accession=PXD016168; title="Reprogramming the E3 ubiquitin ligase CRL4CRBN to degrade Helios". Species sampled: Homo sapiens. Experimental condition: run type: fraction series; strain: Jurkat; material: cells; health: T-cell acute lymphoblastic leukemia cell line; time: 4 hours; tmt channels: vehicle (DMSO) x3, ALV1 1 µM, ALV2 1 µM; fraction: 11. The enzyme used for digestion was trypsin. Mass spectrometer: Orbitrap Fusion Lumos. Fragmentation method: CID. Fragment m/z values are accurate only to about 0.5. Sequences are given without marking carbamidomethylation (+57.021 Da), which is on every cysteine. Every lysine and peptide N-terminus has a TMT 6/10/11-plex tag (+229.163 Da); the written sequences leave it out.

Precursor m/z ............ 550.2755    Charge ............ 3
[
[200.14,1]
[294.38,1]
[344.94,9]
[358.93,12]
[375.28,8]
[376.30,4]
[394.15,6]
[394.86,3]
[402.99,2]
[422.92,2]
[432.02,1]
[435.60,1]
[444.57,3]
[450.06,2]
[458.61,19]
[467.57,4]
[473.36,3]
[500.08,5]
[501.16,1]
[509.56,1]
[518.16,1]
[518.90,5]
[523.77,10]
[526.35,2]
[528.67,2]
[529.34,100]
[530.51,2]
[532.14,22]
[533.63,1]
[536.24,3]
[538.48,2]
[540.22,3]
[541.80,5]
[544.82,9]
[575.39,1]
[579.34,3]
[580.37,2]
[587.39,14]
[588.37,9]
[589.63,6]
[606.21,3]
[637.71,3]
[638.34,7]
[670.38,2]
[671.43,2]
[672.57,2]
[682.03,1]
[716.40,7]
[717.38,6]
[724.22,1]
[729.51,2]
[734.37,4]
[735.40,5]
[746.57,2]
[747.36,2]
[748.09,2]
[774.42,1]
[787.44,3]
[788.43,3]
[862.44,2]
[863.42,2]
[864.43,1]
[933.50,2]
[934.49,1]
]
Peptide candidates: {"WYHAQM[Oxidation]PDSLR": "99%"}
Theoretical neutral mass: 1647.8031 Da | Error: +1.0 ppm | Backbone bonds with an ion: 6 of 10 | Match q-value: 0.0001 | Source protein: Protein ELYS (AHCTF1, Q8WYP5) | Protein positions: 407-417 | Protein's organism: Homo sapiens | Residues the ladder does not order: W1-Y2, P7-D8, S9-R11
Explained peaks: 358.93: b3²⁺ or y6-H2O²⁺, 375.28: y3, 473.36: y4-NH3, 532.14: b6²⁺, 579.34: b2, 587.39: y5, 716.40: b3, 734.37: y6, 787.44: b4, 862.44: y7